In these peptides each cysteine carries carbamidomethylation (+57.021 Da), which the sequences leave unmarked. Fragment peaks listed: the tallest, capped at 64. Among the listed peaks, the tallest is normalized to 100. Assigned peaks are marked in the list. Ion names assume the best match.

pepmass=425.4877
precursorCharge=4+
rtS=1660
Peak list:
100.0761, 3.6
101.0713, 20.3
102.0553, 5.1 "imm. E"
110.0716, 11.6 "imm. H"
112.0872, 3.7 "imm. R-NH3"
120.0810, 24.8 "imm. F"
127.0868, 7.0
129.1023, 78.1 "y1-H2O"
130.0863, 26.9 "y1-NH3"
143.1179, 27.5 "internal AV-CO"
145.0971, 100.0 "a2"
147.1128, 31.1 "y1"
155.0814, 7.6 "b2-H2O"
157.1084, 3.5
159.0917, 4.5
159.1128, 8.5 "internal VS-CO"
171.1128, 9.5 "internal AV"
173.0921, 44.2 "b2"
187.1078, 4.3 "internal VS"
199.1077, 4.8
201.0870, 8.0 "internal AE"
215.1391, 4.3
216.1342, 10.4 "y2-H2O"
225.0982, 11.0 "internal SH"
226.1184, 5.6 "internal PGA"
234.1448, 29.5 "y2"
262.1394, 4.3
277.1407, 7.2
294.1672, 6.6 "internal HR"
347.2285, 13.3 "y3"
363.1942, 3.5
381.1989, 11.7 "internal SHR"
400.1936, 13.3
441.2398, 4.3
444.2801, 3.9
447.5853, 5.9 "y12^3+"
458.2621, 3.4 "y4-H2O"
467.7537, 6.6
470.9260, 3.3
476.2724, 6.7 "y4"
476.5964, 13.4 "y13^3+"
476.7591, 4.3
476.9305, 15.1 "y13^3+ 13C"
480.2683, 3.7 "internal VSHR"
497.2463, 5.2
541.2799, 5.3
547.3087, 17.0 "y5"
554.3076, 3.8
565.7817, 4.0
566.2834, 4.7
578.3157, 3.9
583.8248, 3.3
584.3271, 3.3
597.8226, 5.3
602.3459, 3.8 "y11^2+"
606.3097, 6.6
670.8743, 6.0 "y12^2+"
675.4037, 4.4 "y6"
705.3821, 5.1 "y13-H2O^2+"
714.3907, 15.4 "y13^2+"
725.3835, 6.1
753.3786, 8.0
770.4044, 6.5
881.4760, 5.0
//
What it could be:
- TAVSHRPGAFKAELSK (0.99)
PTMs: none | Chemical formula: C75H123N23O22 | Share of listed intensity explained: 77% | Bonds covered: 10 of 15 | Source protein: Myeloid-derived growth factor (Mydgf, Q9CPT4) | Residues: 139-154 | Taxon: Mus musculus | Neutral mass: 1697.922 Da

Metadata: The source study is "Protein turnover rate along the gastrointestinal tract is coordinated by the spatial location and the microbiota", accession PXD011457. The sample derives from Mus musculus. The protein sample was treated with trypsin for digestion. Fragmentation used: HCD.